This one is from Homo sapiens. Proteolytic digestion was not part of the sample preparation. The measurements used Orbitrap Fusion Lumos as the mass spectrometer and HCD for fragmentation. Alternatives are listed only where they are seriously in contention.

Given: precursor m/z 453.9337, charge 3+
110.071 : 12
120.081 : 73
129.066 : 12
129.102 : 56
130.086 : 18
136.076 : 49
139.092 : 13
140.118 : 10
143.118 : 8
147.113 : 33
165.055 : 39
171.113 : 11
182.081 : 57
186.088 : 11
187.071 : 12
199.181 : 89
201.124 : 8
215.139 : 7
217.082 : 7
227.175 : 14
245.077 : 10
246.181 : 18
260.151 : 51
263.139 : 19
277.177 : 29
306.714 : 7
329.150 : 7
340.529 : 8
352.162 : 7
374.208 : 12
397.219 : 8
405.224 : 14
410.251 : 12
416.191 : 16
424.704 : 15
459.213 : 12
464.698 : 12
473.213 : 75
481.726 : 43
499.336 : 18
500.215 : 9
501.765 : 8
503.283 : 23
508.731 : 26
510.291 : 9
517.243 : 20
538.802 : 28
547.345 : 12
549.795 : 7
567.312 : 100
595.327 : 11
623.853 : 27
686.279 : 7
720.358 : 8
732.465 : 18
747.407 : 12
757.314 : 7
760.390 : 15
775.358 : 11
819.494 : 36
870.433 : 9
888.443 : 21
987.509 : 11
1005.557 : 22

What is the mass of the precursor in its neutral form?
From (m/z − 1.00728) × 3 we get 1358.779 Da.

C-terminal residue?
Lysine (K)

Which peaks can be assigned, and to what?
147.113 y1 +K
246.181 y2 +V
547.345 y5 +STI
732.465 y7 +GK
819.494 y8 +S
410.251 y8^2
1005.557 y10 +GE
503.283 y10^2
538.802 y11^2 +A
567.312 y12^2 +G
623.853 y13^2 +L
227.175 b2 +LL
129.102 y1-18
130.086 y1-17
199.181 a2
186.088 GAG internal

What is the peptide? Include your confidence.
LLGAGESGKSTIVK
Confidence: 99%

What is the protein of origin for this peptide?
Guanine nucleotide-binding protein G(s) subunit alpha isoforms short (GNAS, P63092), residues 45 to 58 (other genes whose proteins hold it: 8).

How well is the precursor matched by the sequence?
The calculated value is m/z 453.9329, and the resulting error is +1.7 ppm.

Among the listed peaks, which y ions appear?
y1, y2, y5, y7, y8, y10, y11, y12 and y13.

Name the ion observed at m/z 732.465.
The ion y7 gives the peak at m/z 732.465; it corresponds to the last 7 residues (GKSTIVK), charge 1+.